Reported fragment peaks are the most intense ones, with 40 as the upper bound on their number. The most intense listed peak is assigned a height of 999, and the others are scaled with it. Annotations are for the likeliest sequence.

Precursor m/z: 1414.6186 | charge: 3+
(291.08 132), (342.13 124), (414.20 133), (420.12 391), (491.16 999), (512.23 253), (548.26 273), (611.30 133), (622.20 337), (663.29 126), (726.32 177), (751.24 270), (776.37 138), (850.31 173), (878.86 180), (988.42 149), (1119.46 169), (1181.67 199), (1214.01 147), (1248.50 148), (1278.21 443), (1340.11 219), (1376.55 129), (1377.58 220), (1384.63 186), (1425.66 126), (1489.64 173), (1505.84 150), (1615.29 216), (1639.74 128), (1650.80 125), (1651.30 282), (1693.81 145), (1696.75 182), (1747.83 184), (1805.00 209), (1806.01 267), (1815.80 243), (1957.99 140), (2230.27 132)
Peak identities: b(2) = 291.08, b(3) = 420.12, b(4) = 491.16, y(4) = 512.23, y(5) = 611.30, b(5) = 622.20, y(6) = 726.32, b(6) = 751.24, b(7) = 850.31, y(8) = 988.42, y(9) = 1119.46, b(22)²⁺ = 1214.01, y(10) = 1248.50, y(23)²⁺ = 1340.11, y(11) = 1376.55, y(12) = 1489.64, y(30)²⁺ = 1696.75, y(15) = 1815.80
Proposed peptides: {"C(pyrocam)FEAMEVDSLSSSHPVSTHVENPTQIQEMFDDVSYDK": 0.40, "another sequence or form": 0.60}
Neutral mass: 4240.834 Da

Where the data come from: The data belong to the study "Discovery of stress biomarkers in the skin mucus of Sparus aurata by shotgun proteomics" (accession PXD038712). The sample material stems from Sparus aurata. Recorded for this sample: material: skin mucus; treatment: repeated net-handling. The proteins underwent trypsin digestion. Run on Q Exactive.